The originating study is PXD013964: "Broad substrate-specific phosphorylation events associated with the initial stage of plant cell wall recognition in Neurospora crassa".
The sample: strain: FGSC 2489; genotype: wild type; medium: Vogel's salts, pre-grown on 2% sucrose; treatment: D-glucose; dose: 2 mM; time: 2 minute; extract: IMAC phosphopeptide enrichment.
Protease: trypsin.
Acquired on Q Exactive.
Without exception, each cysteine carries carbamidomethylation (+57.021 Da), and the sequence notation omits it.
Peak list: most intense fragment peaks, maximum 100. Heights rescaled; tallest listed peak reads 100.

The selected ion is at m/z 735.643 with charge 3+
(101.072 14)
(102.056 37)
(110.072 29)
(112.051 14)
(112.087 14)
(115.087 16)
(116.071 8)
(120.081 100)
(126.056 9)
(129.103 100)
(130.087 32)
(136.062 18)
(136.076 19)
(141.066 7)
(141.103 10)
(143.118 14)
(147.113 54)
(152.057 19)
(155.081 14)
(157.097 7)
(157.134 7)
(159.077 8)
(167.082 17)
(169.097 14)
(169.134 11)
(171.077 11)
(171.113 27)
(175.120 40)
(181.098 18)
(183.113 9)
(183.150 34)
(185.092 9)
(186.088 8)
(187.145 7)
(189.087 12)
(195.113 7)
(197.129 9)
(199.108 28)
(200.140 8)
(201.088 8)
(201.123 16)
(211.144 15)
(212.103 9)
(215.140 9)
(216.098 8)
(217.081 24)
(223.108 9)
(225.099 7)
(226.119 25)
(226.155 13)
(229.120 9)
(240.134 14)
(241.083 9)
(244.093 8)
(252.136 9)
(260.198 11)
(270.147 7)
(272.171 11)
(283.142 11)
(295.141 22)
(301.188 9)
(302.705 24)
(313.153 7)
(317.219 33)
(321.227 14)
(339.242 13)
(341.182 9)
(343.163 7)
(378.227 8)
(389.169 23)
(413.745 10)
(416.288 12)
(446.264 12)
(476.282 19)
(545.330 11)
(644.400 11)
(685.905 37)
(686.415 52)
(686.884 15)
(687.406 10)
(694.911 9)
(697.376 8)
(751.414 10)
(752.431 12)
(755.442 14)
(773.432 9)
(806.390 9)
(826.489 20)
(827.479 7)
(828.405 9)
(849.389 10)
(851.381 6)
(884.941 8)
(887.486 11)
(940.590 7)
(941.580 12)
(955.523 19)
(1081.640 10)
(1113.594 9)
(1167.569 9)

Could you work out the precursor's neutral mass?
2203.907 Da [(m/z − 1.00728) × 3].

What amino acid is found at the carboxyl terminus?
The residue is lysine (K).

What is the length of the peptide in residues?
Length: 19 residues.

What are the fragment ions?
y1 +K	147.113
y2 +I	260.198
y3 +G	317.219
y4 +E	446.264
y5 +V	545.330
y6 +V	644.400
y8 +NE	887.486
b2 +SE	217.081
y1-H2O	129.103
y1-NH3	130.087
a2	189.087
int NEV	343.163
imm(E)	102.056
imm(F)	120.081

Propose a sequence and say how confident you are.
SEVDS(+79.97)DAEEEFNEVVEGIK
Conf.: probable
Not ruled out: S(+79.97)EVDSDAEEEFNEVVEGIK, unlikely

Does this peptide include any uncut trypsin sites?
No missed cleavages.